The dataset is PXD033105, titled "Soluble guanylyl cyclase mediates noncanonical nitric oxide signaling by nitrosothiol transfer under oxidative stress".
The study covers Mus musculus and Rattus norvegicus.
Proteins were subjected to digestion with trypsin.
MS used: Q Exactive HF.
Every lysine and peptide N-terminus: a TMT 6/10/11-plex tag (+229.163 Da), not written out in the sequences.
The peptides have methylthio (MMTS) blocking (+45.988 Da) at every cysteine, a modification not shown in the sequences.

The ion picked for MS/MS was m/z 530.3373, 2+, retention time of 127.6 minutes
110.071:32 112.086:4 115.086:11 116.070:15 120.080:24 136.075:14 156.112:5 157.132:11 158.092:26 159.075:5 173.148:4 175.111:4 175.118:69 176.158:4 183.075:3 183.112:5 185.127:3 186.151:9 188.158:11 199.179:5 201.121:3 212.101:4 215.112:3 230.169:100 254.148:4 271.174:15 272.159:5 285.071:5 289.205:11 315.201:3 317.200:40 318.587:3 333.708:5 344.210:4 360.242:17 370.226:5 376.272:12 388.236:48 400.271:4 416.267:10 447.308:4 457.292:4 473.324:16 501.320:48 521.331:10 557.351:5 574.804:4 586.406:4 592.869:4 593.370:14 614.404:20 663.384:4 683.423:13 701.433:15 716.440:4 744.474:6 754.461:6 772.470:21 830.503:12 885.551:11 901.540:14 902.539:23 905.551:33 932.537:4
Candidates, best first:
  SALISALR - firm
Monoisotopic mass: 1058.6651 Da
Precursor mass error: -4.7 ppm
Share of listed intensity explained: 63%
Cleavages seen: 7 of 7
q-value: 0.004
Neutral mass: 1058.660 Da
Stretches of unproven order: none
What each peak is: {"imm R-NH3": 112.09, "internal AL-CO": 157.13, "y1-NH3": 158.09, "internal SA": 159.08, "y1": 175.12, "internal IS-H2O": 183.11, "internal AL": 185.13, "internal IS": 201.12, "cleaved tag": 230.17, "internal ISA-H2O": 254.15, "y2-NH3": 271.17, "internal ISA": 272.16, "a1": 289.21, "b1": 317.20, "a2": 360.24, "b2-H2O": 370.23, "b2": 388.24, "a3": 473.32, "b3": 501.32, "parent-H2O++": 521.33, "a4": 586.41, "b4": 614.40, "b5-H2O": 683.42, "b5": 701.43, "a6": 744.47, "b6-H2O": 754.46, "b6": 772.47, "b7": 885.55}